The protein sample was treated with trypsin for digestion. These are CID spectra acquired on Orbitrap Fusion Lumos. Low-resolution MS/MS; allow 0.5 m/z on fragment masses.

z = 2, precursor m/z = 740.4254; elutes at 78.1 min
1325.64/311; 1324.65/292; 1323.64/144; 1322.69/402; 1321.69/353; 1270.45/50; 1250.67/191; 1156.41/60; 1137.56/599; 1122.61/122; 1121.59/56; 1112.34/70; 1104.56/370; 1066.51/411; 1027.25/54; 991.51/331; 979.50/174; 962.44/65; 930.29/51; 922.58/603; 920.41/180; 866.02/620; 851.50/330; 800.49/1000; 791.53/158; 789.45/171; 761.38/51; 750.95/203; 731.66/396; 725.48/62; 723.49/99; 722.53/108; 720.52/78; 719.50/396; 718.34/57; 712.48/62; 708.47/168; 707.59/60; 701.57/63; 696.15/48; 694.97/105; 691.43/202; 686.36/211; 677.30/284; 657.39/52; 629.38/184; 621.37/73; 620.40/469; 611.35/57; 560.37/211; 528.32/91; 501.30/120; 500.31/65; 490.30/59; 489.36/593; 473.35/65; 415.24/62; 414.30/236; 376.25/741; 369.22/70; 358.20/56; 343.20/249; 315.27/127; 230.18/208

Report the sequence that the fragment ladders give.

At charge 2+, a precursor m/z of 740.4254 gives a neutral mass of 1478.836 Da.

Take water plus a proton (19.018) as the start and read the y series from the C-terminus:
y1 376.25: +357.23 = K(+229.16)
y2 489.36: +113.11 = L/I
y3 560.37: +71.01 = A
y4 691.43: +131.06 = M
y5 851.50: +160.07 = C(+57.02)
y6 979.50: +128.00 = Q
y7 1066.51: +87.01 = S
y8 1137.56: +71.05 = A
From the last y ion up to MH+: 342.28 = L/I with the terminal +229.16

From a start of one proton (1.007), the b ions read from the N-terminal end:
b1 343.20: +342.19 = L/I with the terminal +229.16
b2 414.30: +71.10 = A
b3 501.30: +87.00 = S
b4 629.38: +128.08 = Q
b5 789.45: +160.07 = C(+57.02)
b6 920.41: +130.96 = M
b7 991.51: +71.10 = A
b8 1104.56: +113.05 = L/I
MH+ less water exceeds the last b ion by 357.27, corresponding to K(+229.16)

The peptide matched here is (+229.16)-LASQC(+57.02)MALK(+229.16); its mass is calculated as 1478.835 Da. Telling L from I takes more than these masses.

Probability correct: 99%
Assignments:
315.27  a1
343.20  b1
358.20  y1-H2O
376.25  y1
414.30  b2
415.24  b2 M+1
473.35  a3
489.36  y2
501.30  b3
560.37  y3
611.35  b4-H2O
629.38  b4
691.43  y4
731.66  parent-H2O++
761.38  a5
789.45  b5
851.50  y5
920.41  b6
962.44  y6-NH3
979.50  y6
991.51  b7
1066.51  y7
1104.56  b8
1137.56  y8